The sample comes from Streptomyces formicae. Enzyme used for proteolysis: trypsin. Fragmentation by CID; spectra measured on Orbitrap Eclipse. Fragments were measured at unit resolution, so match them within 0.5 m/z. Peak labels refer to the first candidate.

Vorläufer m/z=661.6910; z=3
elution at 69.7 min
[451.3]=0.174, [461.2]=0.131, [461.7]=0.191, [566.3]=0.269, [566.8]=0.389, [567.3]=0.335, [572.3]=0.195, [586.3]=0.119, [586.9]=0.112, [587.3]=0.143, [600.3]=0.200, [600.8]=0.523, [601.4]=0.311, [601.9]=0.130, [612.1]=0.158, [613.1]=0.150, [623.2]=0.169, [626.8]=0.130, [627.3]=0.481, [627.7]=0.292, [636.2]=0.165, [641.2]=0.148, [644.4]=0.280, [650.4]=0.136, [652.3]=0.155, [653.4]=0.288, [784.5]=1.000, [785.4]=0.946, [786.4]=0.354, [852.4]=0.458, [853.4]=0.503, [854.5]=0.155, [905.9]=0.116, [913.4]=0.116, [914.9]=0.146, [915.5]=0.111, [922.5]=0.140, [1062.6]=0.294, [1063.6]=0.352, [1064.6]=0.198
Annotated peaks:
ion	m/z
y5	572.3
y7	784.5
y8^2+	461.7
y10^2+	566.8
b3	652.3
b5	852.4
b7	1062.6
b8^2+	600.3
Top hit: (tmtpro)-AFEAEPLHPDGNLIR
Probability correct: 0.90
Alternative assignments: nothing close
Molecular formula: C83[13C]7H140N22[15N]2O26
Calculated monoisotopic mass: 1982.0546 Da
Precursor mass error: -1.7 ppm
Cleavages seen: 5 of 14
Order not fixed by the main ion series: A1-E3, A4-E5, P6-L7, P9-D10, G11-R15